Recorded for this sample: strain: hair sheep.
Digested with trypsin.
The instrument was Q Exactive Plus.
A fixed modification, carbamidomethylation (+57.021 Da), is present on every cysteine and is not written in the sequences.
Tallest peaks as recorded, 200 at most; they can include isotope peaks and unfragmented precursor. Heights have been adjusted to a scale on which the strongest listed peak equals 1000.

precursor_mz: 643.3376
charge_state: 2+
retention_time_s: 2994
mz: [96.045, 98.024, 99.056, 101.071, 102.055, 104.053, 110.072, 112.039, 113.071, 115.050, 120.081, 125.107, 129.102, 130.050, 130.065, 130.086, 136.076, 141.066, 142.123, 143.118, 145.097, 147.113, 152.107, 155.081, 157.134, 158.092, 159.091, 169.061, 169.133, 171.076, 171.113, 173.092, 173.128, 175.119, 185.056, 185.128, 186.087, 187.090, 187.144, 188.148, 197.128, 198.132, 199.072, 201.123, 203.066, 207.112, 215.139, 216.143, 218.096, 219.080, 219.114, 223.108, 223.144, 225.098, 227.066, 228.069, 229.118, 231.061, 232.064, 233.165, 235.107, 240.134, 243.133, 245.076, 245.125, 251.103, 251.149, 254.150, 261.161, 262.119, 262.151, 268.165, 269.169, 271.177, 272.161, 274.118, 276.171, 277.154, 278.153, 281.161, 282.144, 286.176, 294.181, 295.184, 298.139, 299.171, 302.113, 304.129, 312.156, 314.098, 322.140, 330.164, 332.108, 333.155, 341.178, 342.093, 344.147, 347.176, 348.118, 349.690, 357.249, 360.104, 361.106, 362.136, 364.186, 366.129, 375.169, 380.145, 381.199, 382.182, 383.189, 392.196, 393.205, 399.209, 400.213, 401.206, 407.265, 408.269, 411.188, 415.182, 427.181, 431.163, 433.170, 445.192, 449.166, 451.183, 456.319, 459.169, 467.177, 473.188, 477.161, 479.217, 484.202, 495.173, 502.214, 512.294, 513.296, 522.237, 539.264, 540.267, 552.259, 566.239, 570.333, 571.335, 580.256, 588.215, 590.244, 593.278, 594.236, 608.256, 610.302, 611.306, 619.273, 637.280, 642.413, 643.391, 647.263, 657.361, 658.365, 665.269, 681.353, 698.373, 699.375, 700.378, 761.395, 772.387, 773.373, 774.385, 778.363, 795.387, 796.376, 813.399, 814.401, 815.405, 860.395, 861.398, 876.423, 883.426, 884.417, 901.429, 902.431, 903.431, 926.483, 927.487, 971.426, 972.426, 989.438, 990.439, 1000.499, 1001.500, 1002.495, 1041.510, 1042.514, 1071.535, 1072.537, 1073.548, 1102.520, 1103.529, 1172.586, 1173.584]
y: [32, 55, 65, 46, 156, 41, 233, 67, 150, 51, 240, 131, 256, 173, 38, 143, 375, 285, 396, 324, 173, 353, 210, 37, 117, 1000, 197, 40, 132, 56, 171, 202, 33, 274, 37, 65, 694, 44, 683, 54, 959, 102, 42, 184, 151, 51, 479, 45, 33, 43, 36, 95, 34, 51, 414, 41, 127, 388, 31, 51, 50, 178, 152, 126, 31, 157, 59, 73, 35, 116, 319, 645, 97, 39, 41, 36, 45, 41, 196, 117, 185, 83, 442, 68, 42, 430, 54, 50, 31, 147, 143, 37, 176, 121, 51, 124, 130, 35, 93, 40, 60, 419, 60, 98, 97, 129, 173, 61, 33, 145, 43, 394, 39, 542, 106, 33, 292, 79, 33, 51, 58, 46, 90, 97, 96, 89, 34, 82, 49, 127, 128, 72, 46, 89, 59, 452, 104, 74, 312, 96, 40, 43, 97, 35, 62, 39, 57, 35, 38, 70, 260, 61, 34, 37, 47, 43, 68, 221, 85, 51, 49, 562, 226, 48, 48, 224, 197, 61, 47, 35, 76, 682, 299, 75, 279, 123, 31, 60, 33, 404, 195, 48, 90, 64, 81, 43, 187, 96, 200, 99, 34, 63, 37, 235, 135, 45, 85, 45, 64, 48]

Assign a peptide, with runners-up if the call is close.
LTAVEDSYLFK (99%)

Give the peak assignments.
  102.055 imm E
  120.081 imm F
  129.102 y1-H2O
  130.086 y1-NH3
  136.076 imm Y
  147.113 y1
  187.144 a2
  188.148 a2 iso1
  197.128 b2-H2O
  198.132 b2-H2O iso1
  215.139 b2
  216.143 b2 iso1
  254.150 int(TAV-H2O)
  268.165 b3-H2O
  269.169 b3-H2O iso1
  272.161 int(TAV)
  276.171 y2-H2O
  277.154 y2-NH3
  286.176 b3
  294.181 y2
  295.184 y2 iso1
  314.098 int(EDS-H2O)
  332.108 int(EDS)
  344.147 int(VED)
  348.118 int(DSY-H2O)
  364.186 int(SYL)
  366.129 int(DSY)
  407.265 y3
  408.269 y3 iso1
  415.182 int(AVED)
  479.217 int(DSYL)
  495.173 int(EDSY)
  570.333 y4
  571.335 y4 iso1
  657.361 y5
  658.365 y5 iso1
  772.387 y6
  883.426 y7-H2O
  901.429 y7
  902.431 y7 iso1
  903.431 y7 iso2
  1000.499 y8
  1001.500 y8 iso1
  1002.495 y8 iso2
  1071.535 y9
  1072.537 y9 iso1
  1073.548 y9 iso2
  1172.586 y10
  1173.584 y10 iso1

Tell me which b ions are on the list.
b2 and b3.